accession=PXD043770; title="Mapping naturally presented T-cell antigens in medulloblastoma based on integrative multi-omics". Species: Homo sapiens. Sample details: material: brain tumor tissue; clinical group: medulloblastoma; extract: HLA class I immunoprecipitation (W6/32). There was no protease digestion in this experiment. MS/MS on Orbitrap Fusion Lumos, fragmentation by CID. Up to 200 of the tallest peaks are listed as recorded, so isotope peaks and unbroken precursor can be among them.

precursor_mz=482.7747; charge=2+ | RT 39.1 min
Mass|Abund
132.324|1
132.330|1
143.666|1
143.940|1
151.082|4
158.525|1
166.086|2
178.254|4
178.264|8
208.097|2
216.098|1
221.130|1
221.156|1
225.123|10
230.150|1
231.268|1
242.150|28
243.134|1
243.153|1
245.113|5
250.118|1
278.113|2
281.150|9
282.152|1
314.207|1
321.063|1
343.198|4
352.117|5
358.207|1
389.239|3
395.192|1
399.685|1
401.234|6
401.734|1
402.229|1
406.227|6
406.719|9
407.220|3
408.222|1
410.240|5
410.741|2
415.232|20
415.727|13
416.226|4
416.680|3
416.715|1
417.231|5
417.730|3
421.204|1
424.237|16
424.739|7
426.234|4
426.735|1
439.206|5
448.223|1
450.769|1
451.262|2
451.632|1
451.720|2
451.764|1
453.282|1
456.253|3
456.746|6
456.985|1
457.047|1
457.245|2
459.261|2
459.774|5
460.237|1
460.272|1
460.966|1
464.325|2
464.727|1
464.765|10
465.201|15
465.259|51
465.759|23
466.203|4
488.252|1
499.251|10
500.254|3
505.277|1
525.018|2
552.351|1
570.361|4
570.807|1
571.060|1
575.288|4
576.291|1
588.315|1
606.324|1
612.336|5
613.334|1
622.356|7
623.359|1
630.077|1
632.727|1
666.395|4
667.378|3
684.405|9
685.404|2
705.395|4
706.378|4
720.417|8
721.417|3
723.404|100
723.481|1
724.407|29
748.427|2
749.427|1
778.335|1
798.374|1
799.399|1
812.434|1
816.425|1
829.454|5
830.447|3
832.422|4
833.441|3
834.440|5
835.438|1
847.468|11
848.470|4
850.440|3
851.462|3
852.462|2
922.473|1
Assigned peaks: 281.150 = y2 +YV | 395.192 = y3 +N | 622.356 = y5 +KV | 723.404 = y6 +T | 851.462 = y7 +Q | 426.234 = y7(2+) | 242.150 = b2 +IQ | 343.198 = b3 +T | 570.361 = b5 +KV | 684.405 = b6 +N | 847.468 = b7 +Y | 424.237 = b7(2+) | 705.395 = y6-18 | 706.378 = y6-17 | 834.440 = y7-17 | 417.231 = y7-18(2+) | 225.123 = b2-17 | 453.282 = b4-18 | 552.351 = b5-18 | 666.395 = b6-18 | 667.378 = b6-17 | 829.454 = b7-18 | 415.232 = b7-18(2+) | 415.727 = b7-17(2+) | 230.150 = int. TK | 250.118 = int. NY-28 | 278.113 = int. NY | 358.207 = int. QTK | 505.277 = int. KVNY | 243.153 = b2 M+1 | 282.152 = y2 M+1 | 416.226 = b7-17(2+) M+1 | 417.730 = y7-18(2+) M+1 | 424.739 = b7(2+) M+1 | 426.735 = y7(2+) M+1 | 623.359 = y5 M+1 | 685.404 = b6 M+1 | 724.407 = y6 M+1 | 835.438 = y7-17 M+1 | 848.470 = b7 M+1 | 852.462 = y7 M+1
Top candidate: IQTKVNYV [0.99]
Monoisotopic mass: 963.5389 Da; Observed mass: 963.535 Da